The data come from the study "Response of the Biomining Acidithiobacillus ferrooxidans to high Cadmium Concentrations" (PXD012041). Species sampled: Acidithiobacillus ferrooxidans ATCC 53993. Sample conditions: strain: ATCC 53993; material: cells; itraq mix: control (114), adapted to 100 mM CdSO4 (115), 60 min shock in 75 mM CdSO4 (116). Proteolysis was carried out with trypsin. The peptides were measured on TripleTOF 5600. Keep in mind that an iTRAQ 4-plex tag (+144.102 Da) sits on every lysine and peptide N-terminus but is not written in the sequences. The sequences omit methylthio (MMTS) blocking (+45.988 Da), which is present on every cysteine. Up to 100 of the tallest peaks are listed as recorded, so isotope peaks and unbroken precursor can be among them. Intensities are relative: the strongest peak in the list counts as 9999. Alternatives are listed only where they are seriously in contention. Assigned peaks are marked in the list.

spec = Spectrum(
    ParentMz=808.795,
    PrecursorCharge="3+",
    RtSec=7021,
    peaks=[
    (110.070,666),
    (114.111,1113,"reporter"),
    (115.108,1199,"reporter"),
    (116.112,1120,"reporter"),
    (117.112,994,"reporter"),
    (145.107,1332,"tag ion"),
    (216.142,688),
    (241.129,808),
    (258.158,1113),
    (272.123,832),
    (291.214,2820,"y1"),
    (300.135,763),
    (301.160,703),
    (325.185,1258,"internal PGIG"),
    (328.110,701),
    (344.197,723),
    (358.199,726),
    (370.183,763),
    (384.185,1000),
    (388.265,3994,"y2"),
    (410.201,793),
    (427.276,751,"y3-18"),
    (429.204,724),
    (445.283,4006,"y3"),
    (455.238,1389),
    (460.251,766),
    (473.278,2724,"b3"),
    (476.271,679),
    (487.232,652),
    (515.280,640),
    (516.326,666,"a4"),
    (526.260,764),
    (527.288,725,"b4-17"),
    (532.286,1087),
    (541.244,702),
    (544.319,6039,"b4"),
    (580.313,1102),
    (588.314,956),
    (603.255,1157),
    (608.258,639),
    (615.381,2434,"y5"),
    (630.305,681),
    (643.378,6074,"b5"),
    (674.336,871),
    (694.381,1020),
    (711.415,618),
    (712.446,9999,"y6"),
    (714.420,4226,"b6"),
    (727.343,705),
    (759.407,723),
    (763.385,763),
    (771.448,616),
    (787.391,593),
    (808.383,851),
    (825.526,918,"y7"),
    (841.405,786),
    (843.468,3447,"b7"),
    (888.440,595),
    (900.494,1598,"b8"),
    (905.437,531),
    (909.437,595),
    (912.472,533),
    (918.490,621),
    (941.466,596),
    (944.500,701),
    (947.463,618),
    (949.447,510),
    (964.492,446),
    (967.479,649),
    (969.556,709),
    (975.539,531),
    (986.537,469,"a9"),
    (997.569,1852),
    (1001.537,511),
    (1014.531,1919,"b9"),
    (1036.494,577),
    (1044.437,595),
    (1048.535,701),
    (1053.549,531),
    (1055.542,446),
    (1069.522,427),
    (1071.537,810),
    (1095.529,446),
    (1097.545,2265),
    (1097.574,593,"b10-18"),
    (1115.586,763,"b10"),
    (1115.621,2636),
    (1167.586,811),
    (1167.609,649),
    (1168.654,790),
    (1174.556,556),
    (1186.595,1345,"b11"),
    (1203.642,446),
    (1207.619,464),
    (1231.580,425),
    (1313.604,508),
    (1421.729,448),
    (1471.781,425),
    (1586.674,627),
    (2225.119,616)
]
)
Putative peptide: LSQAVAEGNTAQLTAIPGIGPK
Match confidence: 99%
Other contenders: none found
Theoretical neutral mass: 2423.3628 Da; Share of listed intensity explained: 53%; Bond coverage: 15 of 21; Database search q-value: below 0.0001; Neutral mass: 2423.363 Da